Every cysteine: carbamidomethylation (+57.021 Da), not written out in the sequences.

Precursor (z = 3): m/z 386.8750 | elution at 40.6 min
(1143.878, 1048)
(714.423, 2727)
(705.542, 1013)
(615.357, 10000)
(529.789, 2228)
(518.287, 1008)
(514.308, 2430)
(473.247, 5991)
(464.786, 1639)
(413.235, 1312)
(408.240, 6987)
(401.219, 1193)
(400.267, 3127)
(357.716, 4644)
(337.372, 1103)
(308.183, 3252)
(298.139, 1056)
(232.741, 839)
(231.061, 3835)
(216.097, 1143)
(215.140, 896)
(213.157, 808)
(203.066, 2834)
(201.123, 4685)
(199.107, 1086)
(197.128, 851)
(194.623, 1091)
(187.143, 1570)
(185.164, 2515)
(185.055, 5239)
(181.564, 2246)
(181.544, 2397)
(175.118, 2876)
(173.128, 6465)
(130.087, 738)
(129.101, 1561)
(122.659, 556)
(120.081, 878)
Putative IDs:
1. DDLTVTNPKR (0.99)
Mass error: -0.8 ppm; Share of listed intensity explained: 63%; Neutral mass: 1157.603 Da; Peptide ends: one end was not made by the enzyme; Residues whose order the peaks leave open: P8-K9
Identified fragments: 615.357: y5, 408.240: y7^2+, 173.128: int TV-CO, 201.123: int TV, 357.716: y6^2+, 231.061: b2, 308.183: y5^2+, 400.267: y3, 175.118: y1, 203.066: a2, 714.423: y6, 514.308: y4, 464.786: y8^2+, 187.143: int LT-CO, 216.097: int TN, 215.140: int LT, 197.128: int LT-H2O

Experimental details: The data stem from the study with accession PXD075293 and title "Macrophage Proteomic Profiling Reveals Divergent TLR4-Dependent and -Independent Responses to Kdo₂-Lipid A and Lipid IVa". Sample: Mus musculus. Experimental condition: strain: immortalized bone-marrow-derived macrophages (iBMDM); material: cells; genotype: AOAH knockout; treatment: Pam3CSK4 priming then transfected Kdo2-lipid A (double stimulation); time: 6 h priming then 24 h transfection. The protease here was trypsin. Instrument and fragmentation method: LTQ Orbitrap Elite, HCD.